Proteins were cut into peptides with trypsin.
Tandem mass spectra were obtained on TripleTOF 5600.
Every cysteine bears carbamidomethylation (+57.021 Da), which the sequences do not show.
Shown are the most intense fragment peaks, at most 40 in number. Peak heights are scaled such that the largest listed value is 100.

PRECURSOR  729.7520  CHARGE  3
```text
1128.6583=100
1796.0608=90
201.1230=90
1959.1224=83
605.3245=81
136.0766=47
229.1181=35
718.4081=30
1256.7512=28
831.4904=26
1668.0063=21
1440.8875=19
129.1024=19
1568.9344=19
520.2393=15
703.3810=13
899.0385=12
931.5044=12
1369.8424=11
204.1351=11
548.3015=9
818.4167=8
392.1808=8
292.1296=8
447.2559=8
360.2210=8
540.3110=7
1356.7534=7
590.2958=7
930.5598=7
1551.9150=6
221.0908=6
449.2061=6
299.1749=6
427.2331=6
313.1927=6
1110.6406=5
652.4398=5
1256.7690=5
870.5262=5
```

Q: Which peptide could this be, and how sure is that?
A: DLYGAVQAIKPTVLIGTSGVGK
P(correct): 0.99

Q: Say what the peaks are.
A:
y12: 1128.6583
y19: 1796.0608
a2: 201.1230
y20: 1959.1224
y7: 605.3245
Y immonium: 136.0766
b2: 229.1181
y8: 718.4081
y13: 1256.7512
y9: 831.4904
y17: 1668.0063
y15: 1440.8875
y1-H2O: 129.1024
y16: 1568.9344
b5: 520.2393
y14: 1369.8424
y2: 204.1351
y6: 548.3015
b3: 392.1808
internal-YGA: 292.1296
y5: 447.2559
y4: 360.2210
b13: 1356.7534
y10: 930.5598
y16-NH3: 1551.9150
internal-YG: 221.0908
b4: 449.2061
y12-H2O: 1110.6406

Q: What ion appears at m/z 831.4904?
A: What appears at m/z 831.4904 is y9, namely the last 9 residues (LIGTSGVGK), charge 1+.

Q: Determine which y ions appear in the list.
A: y2, y4, y5, y6, y7, y8, y9, y10, y12, y13, y14, y15, y16, y17, y19 and y20.

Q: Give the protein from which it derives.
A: Malic enzyme (E6C27_scaffold82G003800, A0A5A7VH34), residues 401 to 422.

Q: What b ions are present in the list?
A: b2, b3, b4, b5 and b13.